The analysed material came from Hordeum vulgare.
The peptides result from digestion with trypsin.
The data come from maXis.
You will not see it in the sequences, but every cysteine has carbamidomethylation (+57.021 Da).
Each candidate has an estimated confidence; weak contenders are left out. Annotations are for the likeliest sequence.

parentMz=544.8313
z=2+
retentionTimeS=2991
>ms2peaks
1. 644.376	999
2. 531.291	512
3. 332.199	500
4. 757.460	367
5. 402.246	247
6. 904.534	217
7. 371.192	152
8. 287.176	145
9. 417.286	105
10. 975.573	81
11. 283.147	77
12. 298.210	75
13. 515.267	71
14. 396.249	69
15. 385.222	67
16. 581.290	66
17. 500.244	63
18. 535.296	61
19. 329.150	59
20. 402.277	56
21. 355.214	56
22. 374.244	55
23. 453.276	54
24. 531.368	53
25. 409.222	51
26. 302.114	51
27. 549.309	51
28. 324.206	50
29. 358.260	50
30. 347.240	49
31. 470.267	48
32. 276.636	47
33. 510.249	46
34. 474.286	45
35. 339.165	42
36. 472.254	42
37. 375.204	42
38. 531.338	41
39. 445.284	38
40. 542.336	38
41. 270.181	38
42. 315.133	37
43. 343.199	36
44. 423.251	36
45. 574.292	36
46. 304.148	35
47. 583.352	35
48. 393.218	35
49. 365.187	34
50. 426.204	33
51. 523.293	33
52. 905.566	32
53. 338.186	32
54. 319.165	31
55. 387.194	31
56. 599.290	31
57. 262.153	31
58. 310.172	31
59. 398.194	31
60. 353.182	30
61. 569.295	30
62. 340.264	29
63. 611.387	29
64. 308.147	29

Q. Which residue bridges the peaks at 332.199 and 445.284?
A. The gap amounts to 113.085; the matching residue is leucine or isoleucine (L/I) at residue mass 113.084.

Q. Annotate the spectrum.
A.
- y3 +QVR, 402.25
- y4 +E, 531.29
- y5 +L, 644.38
- y6 +I, 757.46
- y7 +F, 904.53
- y8 +A, 975.57
- b3 +LAF, 332.20
- b4 +I, 445.28
- y3-NH3, 385.22
- a4, 417.29
- internal LEQ-H2O, 353.18
- internal LEQ, 371.19
- internal FIL, 374.24
- internal LEQV, 470.27

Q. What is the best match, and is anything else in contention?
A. LAFILEQVR, 0.99